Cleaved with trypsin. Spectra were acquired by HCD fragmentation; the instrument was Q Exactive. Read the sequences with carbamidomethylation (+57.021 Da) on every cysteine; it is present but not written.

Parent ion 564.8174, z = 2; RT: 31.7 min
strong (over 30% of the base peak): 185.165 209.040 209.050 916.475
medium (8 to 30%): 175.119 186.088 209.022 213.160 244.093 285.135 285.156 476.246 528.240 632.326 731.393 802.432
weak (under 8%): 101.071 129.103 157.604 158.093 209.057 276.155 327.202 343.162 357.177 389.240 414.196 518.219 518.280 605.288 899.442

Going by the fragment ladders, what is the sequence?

In neutral form, the 2+ precursor at m/z 564.8174 has a mass of 1127.620 Da.

Starting from water plus a proton (19.018), the y series reads from the C-terminus:
y2 276.155: +257.137 = a gap that fits E + K, or R + T (order open)
y3 389.240: +113.085 = L/I
y4 518.280: +129.040 = E
y5 632.326: +114.046 = N
y6 731.393: +99.067 = V
y7 802.432: +71.039 = A
y8 916.475: +114.043 = N
Mass difference, last y ion to MH+: 212.15 = a gap that fits L/I + V (order open)

b series read N-terminus first; origin at a proton (1.007):
b2 213.160: +212.153 = a gap that fits L/I + V (order open)
b3 327.202: +114.042 = N

These steps get as far as <gap 212.153>NAVNEL<gap 257.137>, leaving the gaps open. L stands for leucine or isoleucine, which have the same mass.

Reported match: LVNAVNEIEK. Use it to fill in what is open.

212.153: LV, 212.152 by calculation
257.137: EK, 257.138 by calculation
Total: 1127.619 Da calculated, 1127.620 Da from the precursor.

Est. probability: 99%
Annotated peaks:
m/z 129.10: y1-H2O
m/z 158.09: int NA-CO
m/z 185.17: a2
m/z 186.09: int NA
m/z 213.16: b2
m/z 244.09: int NE
m/z 276.16: y2
m/z 285.16: int VNA
m/z 327.20: b3
m/z 343.16: int VNE
m/z 357.18: int NEI
m/z 389.24: y3
m/z 414.20: int AVNE
m/z 518.28: y4
m/z 632.33: y5
m/z 731.39: y6
m/z 802.43: y7
m/z 899.44: y8-NH3
m/z 916.48: y8